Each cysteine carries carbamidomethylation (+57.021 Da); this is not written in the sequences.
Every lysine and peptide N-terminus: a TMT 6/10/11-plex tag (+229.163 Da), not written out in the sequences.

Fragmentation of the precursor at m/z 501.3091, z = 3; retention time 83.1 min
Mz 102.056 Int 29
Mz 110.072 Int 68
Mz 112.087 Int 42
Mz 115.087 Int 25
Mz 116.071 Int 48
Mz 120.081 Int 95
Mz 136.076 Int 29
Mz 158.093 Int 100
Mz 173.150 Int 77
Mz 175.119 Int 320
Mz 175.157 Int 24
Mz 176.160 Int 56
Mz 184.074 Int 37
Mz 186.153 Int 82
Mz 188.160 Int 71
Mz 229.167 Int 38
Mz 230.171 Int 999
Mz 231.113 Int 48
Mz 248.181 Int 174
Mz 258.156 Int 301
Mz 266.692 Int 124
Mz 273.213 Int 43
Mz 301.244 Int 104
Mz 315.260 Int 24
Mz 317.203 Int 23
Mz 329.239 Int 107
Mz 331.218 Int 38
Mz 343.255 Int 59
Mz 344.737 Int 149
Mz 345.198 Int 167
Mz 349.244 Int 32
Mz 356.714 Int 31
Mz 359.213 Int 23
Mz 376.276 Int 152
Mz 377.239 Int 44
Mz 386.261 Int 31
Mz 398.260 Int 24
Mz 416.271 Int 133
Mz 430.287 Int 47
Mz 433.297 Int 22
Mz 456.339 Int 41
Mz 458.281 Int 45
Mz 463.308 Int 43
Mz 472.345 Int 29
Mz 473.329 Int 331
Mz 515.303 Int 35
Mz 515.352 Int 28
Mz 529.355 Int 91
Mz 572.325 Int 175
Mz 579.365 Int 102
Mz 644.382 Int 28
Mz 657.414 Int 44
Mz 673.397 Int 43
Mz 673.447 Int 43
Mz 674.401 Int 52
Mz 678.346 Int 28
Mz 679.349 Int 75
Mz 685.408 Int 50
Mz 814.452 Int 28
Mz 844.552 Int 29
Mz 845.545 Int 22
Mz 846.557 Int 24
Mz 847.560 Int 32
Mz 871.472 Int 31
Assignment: DIGGLEGVKR
Certainty: 0.99
Elemental formula: C60[13C]8H118N16[15N]2O19
Calculated monoisotopic mass: 1500.9030 Da
Bonds covered: 9 of 9
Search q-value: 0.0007
Precursor neutral mass: 1500.905 Da
Residues whose order the peaks leave open: none
Peak identities:
- 230.171: whole tag
- 175.119: y1
- 572.325: b4
- 345.198: b1
- 344.737: y4++
- 266.692: y2++
- 579.365: y9++
- 158.093: y1-NH3
- 685.408: b5
- 430.287: a2
- 458.281: b2
- 657.414: a5
- 112.087: imm R-NH3
- 515.303: b3
- 871.472: b7
- 102.056: imm E
- 814.452: b6
- 515.352: y2-NH3
- 317.203: a1

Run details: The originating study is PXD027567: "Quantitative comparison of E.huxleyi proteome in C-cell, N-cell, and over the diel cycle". The material is from Emiliania huxleyi. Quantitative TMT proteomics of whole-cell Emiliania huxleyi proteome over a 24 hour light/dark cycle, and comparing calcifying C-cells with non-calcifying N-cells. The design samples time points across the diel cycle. Digestion of the proteins employed trypsin. Run on Q Exactive HF, fragmented with HCD.